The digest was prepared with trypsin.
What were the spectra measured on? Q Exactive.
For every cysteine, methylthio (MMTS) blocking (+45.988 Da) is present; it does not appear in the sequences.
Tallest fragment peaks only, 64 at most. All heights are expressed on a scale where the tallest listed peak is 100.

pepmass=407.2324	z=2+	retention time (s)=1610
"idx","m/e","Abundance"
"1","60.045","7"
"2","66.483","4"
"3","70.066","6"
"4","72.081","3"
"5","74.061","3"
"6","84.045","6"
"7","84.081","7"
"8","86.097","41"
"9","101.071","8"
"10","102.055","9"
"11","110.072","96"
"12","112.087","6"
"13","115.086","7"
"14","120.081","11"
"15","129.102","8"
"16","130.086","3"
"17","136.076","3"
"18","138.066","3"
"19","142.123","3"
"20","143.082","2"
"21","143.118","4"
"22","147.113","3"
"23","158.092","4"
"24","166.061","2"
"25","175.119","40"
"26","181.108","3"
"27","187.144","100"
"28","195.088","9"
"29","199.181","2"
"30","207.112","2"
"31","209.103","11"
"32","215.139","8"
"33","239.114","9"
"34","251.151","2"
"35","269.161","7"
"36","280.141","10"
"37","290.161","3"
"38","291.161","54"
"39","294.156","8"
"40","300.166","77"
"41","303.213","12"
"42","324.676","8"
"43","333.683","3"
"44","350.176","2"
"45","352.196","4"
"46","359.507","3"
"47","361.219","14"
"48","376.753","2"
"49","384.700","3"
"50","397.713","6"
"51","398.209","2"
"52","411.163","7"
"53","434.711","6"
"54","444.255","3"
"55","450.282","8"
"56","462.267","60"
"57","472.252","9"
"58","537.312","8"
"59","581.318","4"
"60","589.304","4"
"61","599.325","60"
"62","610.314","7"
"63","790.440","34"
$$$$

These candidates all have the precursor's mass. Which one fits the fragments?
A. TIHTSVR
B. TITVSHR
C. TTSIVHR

Selected: A, TIHTSVR. The b and y ions that match come to 7 for A, 4 for B and 1 for C.

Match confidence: 90%
Peaks accounted for: imm S at 60.045, imm V at 72.081, a1 at 74.061, imm L/I at 86.097, imm H at 110.072, imm R-NH3 at 112.087, y1-NH3 at 158.092, y1 at 175.119, a2 at 187.144, b2 at 215.139, HT internal at 239.114, IH internal at 251.151, y5-H2O++ at 291.161, y5++ at 300.166, b3 at 352.196, y3 at 361.219, y4-H2O at 444.255, y4 at 462.267, y5-H2O at 581.318, y5 at 599.325